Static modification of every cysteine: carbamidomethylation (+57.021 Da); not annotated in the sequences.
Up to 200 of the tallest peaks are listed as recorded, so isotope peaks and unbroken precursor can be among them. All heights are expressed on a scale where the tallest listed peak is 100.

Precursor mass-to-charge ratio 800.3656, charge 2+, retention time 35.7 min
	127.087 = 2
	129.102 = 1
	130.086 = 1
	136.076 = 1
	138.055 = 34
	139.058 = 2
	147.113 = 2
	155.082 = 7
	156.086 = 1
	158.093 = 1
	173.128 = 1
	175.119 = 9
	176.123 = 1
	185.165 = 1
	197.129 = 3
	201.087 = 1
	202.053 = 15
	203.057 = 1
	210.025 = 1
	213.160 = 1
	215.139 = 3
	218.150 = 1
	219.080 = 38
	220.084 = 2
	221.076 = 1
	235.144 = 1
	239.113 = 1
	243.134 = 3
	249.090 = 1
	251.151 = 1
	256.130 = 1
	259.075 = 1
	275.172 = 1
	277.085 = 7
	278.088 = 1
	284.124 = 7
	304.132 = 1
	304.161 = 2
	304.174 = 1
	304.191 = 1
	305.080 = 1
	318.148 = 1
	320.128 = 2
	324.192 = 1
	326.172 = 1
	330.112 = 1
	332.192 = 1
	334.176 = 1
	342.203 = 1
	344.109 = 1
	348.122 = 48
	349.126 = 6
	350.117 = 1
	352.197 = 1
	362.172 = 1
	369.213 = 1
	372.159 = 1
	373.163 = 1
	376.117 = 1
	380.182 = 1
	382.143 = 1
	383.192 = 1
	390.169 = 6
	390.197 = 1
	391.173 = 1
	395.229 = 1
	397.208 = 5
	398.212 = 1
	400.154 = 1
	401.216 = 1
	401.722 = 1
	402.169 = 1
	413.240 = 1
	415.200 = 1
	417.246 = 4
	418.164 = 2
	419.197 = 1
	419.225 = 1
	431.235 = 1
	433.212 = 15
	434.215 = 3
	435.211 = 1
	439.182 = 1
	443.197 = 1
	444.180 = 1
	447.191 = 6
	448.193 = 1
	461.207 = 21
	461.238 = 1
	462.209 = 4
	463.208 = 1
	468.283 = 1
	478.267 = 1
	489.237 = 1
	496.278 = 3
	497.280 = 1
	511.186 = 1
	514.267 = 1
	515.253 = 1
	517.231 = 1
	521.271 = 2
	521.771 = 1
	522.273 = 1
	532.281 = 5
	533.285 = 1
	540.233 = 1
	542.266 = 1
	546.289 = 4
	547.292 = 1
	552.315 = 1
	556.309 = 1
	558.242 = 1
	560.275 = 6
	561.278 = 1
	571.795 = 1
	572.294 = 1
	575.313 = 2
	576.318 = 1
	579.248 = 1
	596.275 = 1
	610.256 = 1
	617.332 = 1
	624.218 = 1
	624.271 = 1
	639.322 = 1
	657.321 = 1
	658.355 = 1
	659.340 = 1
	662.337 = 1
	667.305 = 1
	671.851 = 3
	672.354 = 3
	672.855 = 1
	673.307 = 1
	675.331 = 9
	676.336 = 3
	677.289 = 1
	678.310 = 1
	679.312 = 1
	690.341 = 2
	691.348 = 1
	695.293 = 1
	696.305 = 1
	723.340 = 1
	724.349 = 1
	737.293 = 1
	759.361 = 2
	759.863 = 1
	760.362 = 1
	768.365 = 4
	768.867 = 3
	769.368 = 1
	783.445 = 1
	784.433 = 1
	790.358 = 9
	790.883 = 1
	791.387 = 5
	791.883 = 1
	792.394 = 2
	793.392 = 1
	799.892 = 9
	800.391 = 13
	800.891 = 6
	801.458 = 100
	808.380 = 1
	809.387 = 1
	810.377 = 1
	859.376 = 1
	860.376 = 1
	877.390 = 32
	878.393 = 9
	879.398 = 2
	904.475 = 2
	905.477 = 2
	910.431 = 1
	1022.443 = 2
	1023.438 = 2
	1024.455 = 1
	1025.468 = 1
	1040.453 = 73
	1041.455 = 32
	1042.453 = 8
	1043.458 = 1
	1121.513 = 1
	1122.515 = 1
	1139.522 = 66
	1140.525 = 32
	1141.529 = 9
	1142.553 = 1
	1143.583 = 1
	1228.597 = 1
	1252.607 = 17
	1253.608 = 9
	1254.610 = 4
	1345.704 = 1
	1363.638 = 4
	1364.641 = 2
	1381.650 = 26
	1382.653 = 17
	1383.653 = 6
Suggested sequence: AM[Oxidation]EIVYSDEELER 99%
Share of listed intensity explained: 69%; Taxon: Synechocystis sp.; Neutral mass: 1598.717 Da
Labelled peaks:
1040.453 → y8
1139.522 → y9
348.122 → b3
219.080 → b2
1140.525 → y9+i
1041.455 → y8+i
877.390 → y7
1381.650 → y11
461.207 → b4
1252.607 → y10
1382.653 → y11+i
433.212 → a4
878.393 → y7+i
1253.608 → y10+i
675.331 → y5
175.119 → y1
1141.529 → y9+2i
790.358 → y6
1042.453 → y8+2i
284.124 → b3-CH4SO
277.085 → internal-M[Oxidation]E
155.082 → b2-CH4SO
349.126 → b3+i
390.169 → internal-M[Oxidation]EI
560.275 → b5
1383.653 → y11+2i
397.208 → b4-CH4SO
532.281 → a5
768.365 → precursor-CH4SO^2
417.246 → y3
462.209 → b4+i
546.289 → y4
1363.638 → y11-H2O
1254.610 → y10+2i
496.278 → b5-CH4SO
215.139 → internal-EI-CO
768.867 → precursor-CH4SO^2+i
434.215 → a4+i
243.134 → internal-EI
676.336 → y5+i
220.084 → b2+i
1364.641 → y11-H2O+i
879.398 → y7+2i
304.161 → y2
1022.443 → y8-H2O
320.128 → a3
1023.438 → y8-H2O+i
136.076 → Imm-Y
561.278 → b5+i
659.340 → b6-CH4SO
489.237 → internal-M[Oxidation]EIV
259.075 → internal-M[Oxidation]E-H2O
533.285 → a5+i
443.197 → b4-H2O
1121.513 → y9-H2O
542.266 → b5-H2O
342.203 → internal-EIV
723.340 → b6
372.159 → internal-M[Oxidation]EI-H2O
330.112 → b3-H2O
324.192 → internal-EIV-H2O
769.368 → precursor-CH4SO^2+2i
1122.515 → y9-H2O+i
497.280 → b5-CH4SO+i
547.292 → y4+i
398.212 → b4-CH4SO+i
657.321 → y5-H2O
391.173 → internal-M[Oxidation]EI+i
463.208 → b4+2i
213.160 → internal-IV
176.123 → y1+i
1043.458 → y8+3i
278.088 → internal-M[Oxidation]E+i
156.086 → b2-CH4SO+i
859.376 → y7-H2O
158.093 → y1-NH3
810.377 → b7
249.090 → internal-M[Oxidation]E-CO
185.165 → internal-IV-CO
860.376 → y7-H2O+i
724.349 → b6+i
373.163 → internal-M[Oxidation]EI-H2O+i

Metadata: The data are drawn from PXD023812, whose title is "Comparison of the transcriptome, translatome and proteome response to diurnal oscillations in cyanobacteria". Organism of origin: Synechocystis sp. PCC 6803 substr. GT-I. Recorded for this sample: strain: PCC 6803 substrain GT-I; material: cells; medium: BG-11; setting: turbidostat photobioreactor, artificial day-night light regime, 7% CO2. Protease: trypsin. These are HCD spectra acquired on Q Exactive HF.